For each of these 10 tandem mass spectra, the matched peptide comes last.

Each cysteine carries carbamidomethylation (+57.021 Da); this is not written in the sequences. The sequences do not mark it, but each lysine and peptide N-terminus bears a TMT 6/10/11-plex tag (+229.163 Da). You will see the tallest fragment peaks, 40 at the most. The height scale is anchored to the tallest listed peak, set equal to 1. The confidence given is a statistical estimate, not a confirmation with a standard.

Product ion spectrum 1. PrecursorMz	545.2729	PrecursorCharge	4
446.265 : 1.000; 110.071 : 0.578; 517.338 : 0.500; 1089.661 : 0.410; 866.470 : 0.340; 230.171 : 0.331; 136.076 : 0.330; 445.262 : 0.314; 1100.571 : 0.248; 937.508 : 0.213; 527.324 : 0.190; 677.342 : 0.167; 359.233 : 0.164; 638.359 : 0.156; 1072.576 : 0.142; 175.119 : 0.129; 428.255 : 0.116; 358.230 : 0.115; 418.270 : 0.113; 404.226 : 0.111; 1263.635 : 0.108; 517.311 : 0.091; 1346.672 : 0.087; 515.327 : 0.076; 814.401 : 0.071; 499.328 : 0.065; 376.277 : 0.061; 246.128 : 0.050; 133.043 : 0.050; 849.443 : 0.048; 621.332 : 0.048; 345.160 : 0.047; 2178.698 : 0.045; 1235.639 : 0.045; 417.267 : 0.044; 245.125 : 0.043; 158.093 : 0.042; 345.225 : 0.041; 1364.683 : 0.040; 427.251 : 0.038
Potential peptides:
1) RHDIDAYYTHCLAASR	very strong, 99%
Modifications: only the fixed ones
Molecular formula: C91[13C]4H145N28[15N]O28S
Cleavages seen: 10 of 15
Protein: Zinc finger protein 462 (ZNF462, Q96JM2)
Order not shown by the fragments: R1-D3, I4-D5, A13-S15
Ions assigned: [(110.07, "imm H"), (133.04, "imm C(cam)"), (136.08, "imm Y"), (158.09, "y1-NH3"), (175.12, "y1"), (230.17, "cleaved tag"), (245.13, "y2-NH3"), (345.16, "internal-CLA"), (404.23, "y4"), (517.31, "y5"), (621.33, "b3-NH3"), (638.36, "b3"), (677.34, "y6"), (814.40, "y7"), (849.44, "b5-NH3"), (866.47, "b5"), (937.51, "b6"), (1072.58, "a7"), (1100.57, "b7"), (1235.64, "a8"), (1263.64, "b8"), (1346.67, "b9-H2O"), (1364.68, "b9")]

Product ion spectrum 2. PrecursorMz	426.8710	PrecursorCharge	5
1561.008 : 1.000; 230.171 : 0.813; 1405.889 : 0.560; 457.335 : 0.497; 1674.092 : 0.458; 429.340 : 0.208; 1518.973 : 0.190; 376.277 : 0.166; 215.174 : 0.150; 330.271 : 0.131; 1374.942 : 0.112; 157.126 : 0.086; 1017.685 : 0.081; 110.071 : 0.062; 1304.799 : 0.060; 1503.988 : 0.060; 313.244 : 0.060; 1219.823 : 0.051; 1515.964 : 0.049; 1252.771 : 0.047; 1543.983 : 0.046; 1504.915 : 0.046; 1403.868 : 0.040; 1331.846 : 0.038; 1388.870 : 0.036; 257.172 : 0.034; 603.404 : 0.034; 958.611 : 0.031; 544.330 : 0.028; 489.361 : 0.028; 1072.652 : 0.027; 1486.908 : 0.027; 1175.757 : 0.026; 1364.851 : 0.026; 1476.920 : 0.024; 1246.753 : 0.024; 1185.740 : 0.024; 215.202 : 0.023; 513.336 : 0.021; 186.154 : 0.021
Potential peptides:
1) AKCKEVTLHK	strong, 90%
Modifications: only the fixed ones
Molecular formula: C84[13C]16H172N20[15N]4O23S
Cleavages seen: 6 of 9
Protein: Regulator of nonsense transcripts 1 (UPF1, Q92900)
Order not shown by the fragments: A1-K4
Ions assigned: [(110.07, "imm H"), (230.17, "cleaved tag"), (257.17, "y2++"), (376.28, "y1"), (513.34, "y2"), (1175.76, "b4"), (1304.80, "b5"), (1403.87, "b6"), (1476.92, "a7"), (1486.91, "b7-H2O"), (1504.92, "b7")]

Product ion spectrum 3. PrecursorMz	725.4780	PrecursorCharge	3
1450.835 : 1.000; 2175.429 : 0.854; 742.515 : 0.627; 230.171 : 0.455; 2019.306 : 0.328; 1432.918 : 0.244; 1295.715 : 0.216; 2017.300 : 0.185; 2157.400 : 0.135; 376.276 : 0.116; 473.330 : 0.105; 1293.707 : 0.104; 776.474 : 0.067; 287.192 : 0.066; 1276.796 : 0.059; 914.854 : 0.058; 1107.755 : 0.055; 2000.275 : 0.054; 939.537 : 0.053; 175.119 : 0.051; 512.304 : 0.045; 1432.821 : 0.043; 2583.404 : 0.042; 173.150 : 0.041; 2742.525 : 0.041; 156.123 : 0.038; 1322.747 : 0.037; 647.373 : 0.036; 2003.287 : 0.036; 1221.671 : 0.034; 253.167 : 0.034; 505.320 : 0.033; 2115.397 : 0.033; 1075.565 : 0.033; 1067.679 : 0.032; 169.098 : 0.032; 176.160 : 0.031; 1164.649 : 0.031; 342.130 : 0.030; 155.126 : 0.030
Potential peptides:
1) KYKPLDLRPK	strong, 90%
Modifications: only the fixed ones
Molecular formula: C91[13C]16H180N20[15N]4O22
Cleavages seen: 4 of 9
Protein: Large ribosomal subunit protein uL29 (RPL35, P42766)
Order not shown by the fragments: K1-K3, P4-D6, L7-R8
Ions assigned: [(230.17, "cleaved tag"), (376.28, "y1"), (473.33, "y2"), (742.52, "y4"), (1067.68, "y7"), (1107.76, "b3"), (1432.92, "b6")]

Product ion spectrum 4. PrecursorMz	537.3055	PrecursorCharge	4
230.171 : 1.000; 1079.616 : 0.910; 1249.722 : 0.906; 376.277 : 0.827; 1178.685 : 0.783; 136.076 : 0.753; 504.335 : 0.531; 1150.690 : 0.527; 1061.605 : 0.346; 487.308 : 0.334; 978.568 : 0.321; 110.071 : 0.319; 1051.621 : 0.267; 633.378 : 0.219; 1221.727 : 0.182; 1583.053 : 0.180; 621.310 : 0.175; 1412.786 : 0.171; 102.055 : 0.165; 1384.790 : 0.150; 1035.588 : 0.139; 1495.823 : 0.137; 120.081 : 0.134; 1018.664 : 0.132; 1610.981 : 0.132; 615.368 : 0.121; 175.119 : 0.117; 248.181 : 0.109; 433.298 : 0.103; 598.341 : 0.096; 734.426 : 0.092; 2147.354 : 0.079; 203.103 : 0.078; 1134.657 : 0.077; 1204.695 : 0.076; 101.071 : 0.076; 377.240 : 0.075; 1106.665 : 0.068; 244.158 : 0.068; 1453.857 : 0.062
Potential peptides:
1) FEDKTVAYTEQK	very strong, 99%
Modifications: only the fixed ones
Molecular formula: C89[13C]12H159N18[15N]3O29
Cleavages seen: 10 of 11
Protein: Protein disulfide-isomerase A3 (PDIA3, P30101)
Order not shown by the fragments: E2-D3
Ions assigned: [(101.07, "imm Q"), (102.06, "imm E"), (120.08, "imm F"), (136.08, "imm Y"), (230.17, "cleaved tag"), (244.16, "y2-NH3++"), (376.28, "y1"), (377.24, "b1"), (487.31, "y2-NH3"), (504.34, "y2"), (615.37, "y3-H2O"), (621.31, "b3"), (633.38, "y3"), (734.43, "y4"), (978.57, "b4"), (1051.62, "a5"), (1061.61, "b5-H2O"), (1079.62, "b5"), (1150.69, "a6"), (1178.69, "b6"), (1221.73, "a7"), (1249.72, "b7"), (1384.79, "a8"), (1412.79, "b8"), (1495.82, "b9-H2O")]

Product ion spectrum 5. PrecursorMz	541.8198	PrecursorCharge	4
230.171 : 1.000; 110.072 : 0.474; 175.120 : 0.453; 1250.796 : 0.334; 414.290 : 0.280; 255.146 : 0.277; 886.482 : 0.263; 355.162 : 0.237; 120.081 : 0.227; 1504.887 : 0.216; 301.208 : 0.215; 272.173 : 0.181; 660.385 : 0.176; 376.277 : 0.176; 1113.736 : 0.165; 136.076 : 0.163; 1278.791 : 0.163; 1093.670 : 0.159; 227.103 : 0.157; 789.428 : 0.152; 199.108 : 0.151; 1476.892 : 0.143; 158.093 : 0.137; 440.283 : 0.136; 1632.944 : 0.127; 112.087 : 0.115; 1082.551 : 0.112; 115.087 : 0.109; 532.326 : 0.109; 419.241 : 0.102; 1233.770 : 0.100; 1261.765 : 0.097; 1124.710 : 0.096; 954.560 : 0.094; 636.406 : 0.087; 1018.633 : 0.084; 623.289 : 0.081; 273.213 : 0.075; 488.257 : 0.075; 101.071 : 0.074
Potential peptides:
1) ARPVMKHPEQIFPR	very strong, 99%
Modifications: only the fixed ones
Molecular formula: C93[13C]8H164N26[15N]2O22S
Cleavages seen: 8 of 13
Protein: Small ribosomal subunit protein uS9m (MRPS9, P82933)
Order not shown by the fragments: R2-H7
Ions assigned: [(101.07, "imm Q"), (110.07, "imm H"), (112.09, "imm R-NH3"), (120.08, "imm F"), (158.09, "y1-NH3"), (175.12, "y1"), (199.11, "internal-PE-CO"), (227.10, "internal-PE"), (230.17, "cleaved tag"), (255.15, "y2-NH3"), (272.17, "y2"), (273.21, "a1"), (301.21, "b1"), (355.16, "internal-PEQ"), (419.24, "y3"), (440.28, "b2-NH3"), (532.33, "y4"), (636.41, "b4-NH3"), (660.39, "y5"), (789.43, "y6"), (886.48, "y7"), (1124.71, "b6-NH3"), (1250.80, "a7"), (1261.77, "b7-NH3"), (1278.79, "b7"), (1476.89, "a9"), (1504.89, "b9"), (1632.94, "b10")]

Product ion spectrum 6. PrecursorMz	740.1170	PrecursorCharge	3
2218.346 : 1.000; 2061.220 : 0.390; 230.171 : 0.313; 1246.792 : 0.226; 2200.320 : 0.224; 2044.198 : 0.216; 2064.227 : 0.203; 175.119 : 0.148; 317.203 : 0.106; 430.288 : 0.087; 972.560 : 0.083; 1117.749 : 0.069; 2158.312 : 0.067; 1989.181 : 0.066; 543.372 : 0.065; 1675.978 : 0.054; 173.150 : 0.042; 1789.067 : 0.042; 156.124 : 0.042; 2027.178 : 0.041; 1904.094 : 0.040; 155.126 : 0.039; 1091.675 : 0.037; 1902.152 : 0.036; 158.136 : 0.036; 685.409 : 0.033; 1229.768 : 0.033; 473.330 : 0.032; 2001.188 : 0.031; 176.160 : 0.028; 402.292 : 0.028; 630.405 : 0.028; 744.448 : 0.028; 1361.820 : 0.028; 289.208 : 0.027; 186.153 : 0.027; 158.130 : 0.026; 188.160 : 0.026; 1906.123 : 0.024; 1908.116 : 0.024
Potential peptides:
1) SLLSNLDEVKKER	very strong, 99%
Modifications: only the fixed ones
Molecular formula: C89[13C]12H175N22[15N]3O29
Cleavages seen: 9 of 12
Protein: Programmed cell death 6-interacting protein (PDCD6IP, Q8WUM4)
Order not shown by the fragments: V9-E12
Ions assigned: [(175.12, "y1"), (230.17, "cleaved tag"), (289.21, "a1"), (317.20, "b1"), (402.29, "a2"), (430.29, "b2"), (543.37, "b3"), (630.41, "b4"), (744.45, "b5"), (972.56, "b7"), (1117.75, "y5"), (1229.77, "y6-NH3"), (1246.79, "y6"), (1361.82, "y7"), (1675.98, "y10"), (1789.07, "y11"), (1902.15, "y12"), (2218.35, "precursor")]

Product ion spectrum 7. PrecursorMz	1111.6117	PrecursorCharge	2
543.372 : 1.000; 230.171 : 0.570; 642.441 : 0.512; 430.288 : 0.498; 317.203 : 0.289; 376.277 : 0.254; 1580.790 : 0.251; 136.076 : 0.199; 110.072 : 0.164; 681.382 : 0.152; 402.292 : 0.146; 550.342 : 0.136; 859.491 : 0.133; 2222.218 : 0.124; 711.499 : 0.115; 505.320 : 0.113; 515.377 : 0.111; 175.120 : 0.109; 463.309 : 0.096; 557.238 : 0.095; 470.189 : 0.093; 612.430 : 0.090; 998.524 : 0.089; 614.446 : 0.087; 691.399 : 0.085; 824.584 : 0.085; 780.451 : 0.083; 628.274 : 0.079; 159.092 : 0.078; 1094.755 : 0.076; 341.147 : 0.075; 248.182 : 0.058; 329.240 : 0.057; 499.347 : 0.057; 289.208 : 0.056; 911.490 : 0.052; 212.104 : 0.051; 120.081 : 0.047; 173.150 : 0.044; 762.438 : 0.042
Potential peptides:
1) SILVPNEELSMVMSSK	very strong, 99%
Modifications: only the fixed ones
Molecular formula: C91[13C]8H170N20[15N]2O30S2
Cleavages seen: 11 of 15
Protein: Protein ELYS (AHCTF1, Q8WYP5)
Order not shown by the fragments: P5-L9
Ions assigned: [(212.10, "internal-PN"), (230.17, "cleaved tag"), (289.21, "a1"), (317.20, "b1"), (341.15, "internal-PNE"), (376.28, "y1"), (402.29, "a2"), (430.29, "b2"), (463.31, "y2"), (470.19, "internal-PNEE"), (515.38, "a3"), (543.37, "b3"), (550.34, "y3"), (614.45, "a4"), (642.44, "b4"), (681.38, "y4"), (762.44, "y5-H2O"), (780.45, "y5"), (911.49, "y6"), (998.52, "y7"), (1580.79, "y12"), (2222.22, "precursor")]

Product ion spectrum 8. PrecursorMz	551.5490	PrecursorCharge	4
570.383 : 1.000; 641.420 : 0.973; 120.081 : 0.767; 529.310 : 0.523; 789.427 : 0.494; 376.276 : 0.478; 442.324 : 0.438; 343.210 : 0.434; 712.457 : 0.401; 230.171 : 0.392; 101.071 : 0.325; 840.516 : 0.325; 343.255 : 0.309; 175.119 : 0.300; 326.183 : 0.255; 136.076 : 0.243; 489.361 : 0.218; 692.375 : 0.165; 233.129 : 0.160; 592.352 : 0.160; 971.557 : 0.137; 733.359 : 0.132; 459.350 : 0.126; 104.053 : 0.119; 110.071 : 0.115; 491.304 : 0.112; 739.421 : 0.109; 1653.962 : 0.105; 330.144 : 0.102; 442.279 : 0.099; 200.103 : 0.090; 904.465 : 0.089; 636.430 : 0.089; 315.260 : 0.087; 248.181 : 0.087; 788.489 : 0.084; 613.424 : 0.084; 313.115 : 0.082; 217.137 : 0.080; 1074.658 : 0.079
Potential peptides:
1) LVQAAQMLQSDPYSVPAR	very strong, 99%
Modifications: only the fixed ones
Molecular formula: C94[13C]4H160N25[15N]O29S
Cleavages seen: 13 of 17
Protein: Vinculin (VCL, P18206)
Order not shown by the fragments: L8-D11, P16-A17
Ions assigned: [(101.07, "imm Q"), (104.05, "imm M"), (136.08, "imm Y"), (175.12, "y1"), (200.10, "internal-QA"), (230.17, "cleaved tag"), (315.26, "a1"), (326.18, "y3-NH3"), (343.21, "y3"), (343.26, "b1"), (442.28, "y4"), (442.32, "b2"), (529.31, "y5"), (570.38, "b3"), (613.42, "a4"), (641.42, "b4"), (692.38, "y6"), (712.46, "b5"), (789.43, "y7"), (840.52, "b6"), (971.56, "b7")]

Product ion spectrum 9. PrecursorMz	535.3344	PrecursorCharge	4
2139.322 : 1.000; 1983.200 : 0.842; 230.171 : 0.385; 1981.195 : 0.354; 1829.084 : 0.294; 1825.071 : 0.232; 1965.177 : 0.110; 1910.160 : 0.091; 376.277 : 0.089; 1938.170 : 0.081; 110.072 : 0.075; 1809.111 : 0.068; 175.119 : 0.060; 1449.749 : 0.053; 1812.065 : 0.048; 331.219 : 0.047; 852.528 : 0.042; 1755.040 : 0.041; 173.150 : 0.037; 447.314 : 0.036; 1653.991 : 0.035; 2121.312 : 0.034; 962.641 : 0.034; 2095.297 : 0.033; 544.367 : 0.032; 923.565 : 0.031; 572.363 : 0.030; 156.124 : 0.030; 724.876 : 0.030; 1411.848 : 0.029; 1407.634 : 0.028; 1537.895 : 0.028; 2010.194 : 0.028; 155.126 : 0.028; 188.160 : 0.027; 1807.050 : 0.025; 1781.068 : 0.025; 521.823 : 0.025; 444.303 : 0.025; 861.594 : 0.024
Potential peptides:
1) TLQSCKTGKAK	strong, 90%
Modifications: only the fixed ones
Molecular formula: C82[13C]16H172N20[15N]4O25S
Cleavages seen: 7 of 10
Protein: ADP-ribose glycohydrolase MACROD1 (MACROD1, Q9BQ69)
Order not shown by the fragments: S4-K6, G8-K9
Ions assigned: [(230.17, "cleaved tag"), (331.22, "b1"), (376.28, "y1"), (444.30, "b2"), (447.31, "y2"), (544.37, "a3"), (572.36, "b3"), (861.59, "y4"), (962.64, "y5")]

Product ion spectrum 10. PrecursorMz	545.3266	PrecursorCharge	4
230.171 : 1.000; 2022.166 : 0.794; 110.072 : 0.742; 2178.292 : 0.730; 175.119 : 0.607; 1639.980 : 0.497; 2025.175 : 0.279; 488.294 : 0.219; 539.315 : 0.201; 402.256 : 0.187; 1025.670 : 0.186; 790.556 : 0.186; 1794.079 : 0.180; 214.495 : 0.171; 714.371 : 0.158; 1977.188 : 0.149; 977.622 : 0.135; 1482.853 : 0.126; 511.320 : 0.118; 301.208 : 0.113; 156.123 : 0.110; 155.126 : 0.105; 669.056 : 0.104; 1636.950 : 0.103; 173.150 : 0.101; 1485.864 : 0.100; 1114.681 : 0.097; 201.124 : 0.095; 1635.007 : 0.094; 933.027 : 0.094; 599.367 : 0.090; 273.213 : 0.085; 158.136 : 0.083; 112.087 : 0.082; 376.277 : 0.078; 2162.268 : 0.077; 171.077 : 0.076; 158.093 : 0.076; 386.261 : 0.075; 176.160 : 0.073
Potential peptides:
1) ATHPNKKPFTGHR	strong, 90%
Modifications: only the fixed ones
Molecular formula: C90[13C]12H163N26[15N]3O23
Cleavages seen: 5 of 12
Protein: E3 ubiquitin-protein ligase Midline-1 (MID1, O15344)
Order not shown by the fragments: P4-K7, P8-H12
Ions assigned: [(110.07, "imm H"), (112.09, "imm R-NH3"), (158.09, "y1-NH3"), (175.12, "y1"), (230.17, "cleaved tag"), (273.21, "a1"), (301.21, "b1"), (402.26, "b2"), (511.32, "a3"), (539.32, "b3"), (714.37, "y6"), (1639.98, "y10"), (2178.29, "precursor")]

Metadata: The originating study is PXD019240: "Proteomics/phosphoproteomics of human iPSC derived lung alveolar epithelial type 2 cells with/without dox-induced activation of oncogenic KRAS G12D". The specimen is from Homo sapiens. Digestion enzyme: trypsin. The instrument used was Q Exactive HF-X. Multiply charged fragments may be listed at their singly charged m/z, since the data were charge-deconvoluted.